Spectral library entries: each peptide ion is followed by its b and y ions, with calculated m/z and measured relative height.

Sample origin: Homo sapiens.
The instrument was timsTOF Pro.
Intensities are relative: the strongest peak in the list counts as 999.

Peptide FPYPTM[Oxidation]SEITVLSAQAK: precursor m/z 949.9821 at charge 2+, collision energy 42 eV
218.1499 714 y2+
245.1284 999 b2+
346.2085 669 y3+
408.1918 508 b3+
417.2456 384 y4+
504.2776 366 y5+
505.2445 508 b4+
617.3617 482 y6+
716.4301 598 y7+
753.3276 437 b6+
817.4778 89 y8+
969.4022 464 b8+
1082.4863 580 b9+
1146.6365 285 y11+
1395.6865 446 b12+
1491.7723 490 y14+

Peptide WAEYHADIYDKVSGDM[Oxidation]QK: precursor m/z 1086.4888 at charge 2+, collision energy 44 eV
422.2068 999 y3+
681.2872 275 y6+
687.2885 162 b5+
758.3256 974 b6+
873.3526 712 b7+
1392.6219 599 b11+
1491.6903 662 b12+

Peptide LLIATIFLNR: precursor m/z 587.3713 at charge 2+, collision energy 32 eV
227.1754 344 b2+
289.1619 197 y2+
340.2595 458 b3+
402.2459 185 y3+
549.3143 386 y4+
662.3984 265 y5+
763.4461 579 y6+
834.4832 999 y7+
947.5673 261 y8+
1060.6514 45 y9+

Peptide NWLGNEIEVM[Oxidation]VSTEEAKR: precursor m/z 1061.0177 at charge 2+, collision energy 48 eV
301.1295 644 b2+
303.2139 719 y2+
374.2510 691 y3+
414.2136 943 b3+
471.2350 691 b4+
503.2936 560 y4+
585.2780 850 b5+
632.3362 439 y5+
714.3206 999 b6+
733.3839 383 y6+
820.4159 495 y7+
827.4046 233 b7+
919.4843 523 y8+
1055.5156 93 b9+
1066.5198 93 y9+
1165.5881 504 y10+
1202.5510 252 b10+
1294.6307 532 y11+
1301.6195 233 b11+
1407.7148 93 y12+

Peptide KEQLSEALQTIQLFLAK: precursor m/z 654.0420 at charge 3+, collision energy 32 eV
258.1448 175 b2+
331.2340 250 y3+
358.1847 231 b6++
386.2034 387 b3+
393.7032 368 b7++
416.7682 568 y7++
478.3024 368 y4+
499.2875 631 b4+
514.2745 356 b9++
564.7984 75 b10++
586.3195 62 b5+
591.3865 531 y5+
685.3698 306 b12++
715.3621 468 b6+
719.4451 606 y6+
786.3992 999 b7+
832.5291 412 y7+
899.4833 350 b8+
916.5118 281 y16++
933.5768 512 y8+
1027.5419 256 b9+
1061.6354 62 y9+

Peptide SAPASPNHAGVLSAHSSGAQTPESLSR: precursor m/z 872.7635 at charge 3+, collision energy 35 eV
327.1663 252 b4+
414.1983 787 b5+
462.2671 101 y4+
551.7856 121 b12++
678.8287 706 y13++
688.3624 121 y6+
699.3497 919 b15++
714.3473 575 y14++
742.8657 706 b16++
757.8633 545 y15++
786.3817 605 b17++
789.4101 232 y7+
814.4053 616 y16++
833.3900 525 b9+
850.4109 999 b19++
917.4687 424 y8+
927.9689 525 y19++
964.9641 515 b21++
988.5058 616 y9+
989.4799 636 b11+
1045.5272 545 y10+
1053.5198 525 y21++
1102.0461 535 y22++
1102.5640 504 b12+
1132.5593 464 y11+
1145.5621 474 y23++
1181.0807 394 y24++
1219.5913 515 y12+
1229.6071 525 y25++
1260.6332 313 b14+
1514.7194 101 y15+